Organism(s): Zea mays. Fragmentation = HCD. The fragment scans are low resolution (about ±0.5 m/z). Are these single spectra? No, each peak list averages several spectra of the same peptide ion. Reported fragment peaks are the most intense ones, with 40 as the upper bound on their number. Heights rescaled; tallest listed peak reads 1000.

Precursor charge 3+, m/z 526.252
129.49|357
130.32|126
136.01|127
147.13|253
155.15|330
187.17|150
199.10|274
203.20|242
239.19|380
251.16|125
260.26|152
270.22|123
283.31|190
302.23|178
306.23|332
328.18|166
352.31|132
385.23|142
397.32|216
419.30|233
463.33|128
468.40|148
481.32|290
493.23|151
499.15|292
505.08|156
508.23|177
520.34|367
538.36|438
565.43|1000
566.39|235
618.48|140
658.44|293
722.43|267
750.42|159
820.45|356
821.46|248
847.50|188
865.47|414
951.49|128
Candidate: HTIEGPDDM(ox)PAHIK, 99%
Modifications: oxidation on M9
Molecular formula: C67H105N19O23S
Calculated mass: 1575.7351 Da
Share of listed intensity explained: 41%
Backbone bonds with an ion: 11 of 13
Residues the ladder does not order: H1-T2, P6-D7
Fragment assignments:
129.49|357 ?
130.32|126 ?
136.01|127 ?
147.13|253 y1
155.15|330 ?
187.17|150 ?
199.10|274 ?
203.20|242 ?
239.19|380 b2
251.16|125 ?
260.26|152 y2
270.22|123 ?
283.31|190 y5++
302.23|178 ?
306.23|332 ?
328.18|166 ?
352.31|132 b3
385.23|142 ?
397.32|216 y3
419.30|233 ?
463.33|128 ?
468.40|148 y4
481.32|290 b4
493.23|151 ?
499.15|292 ?
505.08|156 ?
508.23|177 ?
520.34|367 ?
538.36|438 b5
565.43|1000 y5
566.39|235 y5 isotope
618.48|140 ?
658.44|293 ?
722.43|267 ?
750.42|159 b7
820.45|356 ?
821.46|248 ?
847.50|188 ?
865.47|414 b8
951.49|128 ?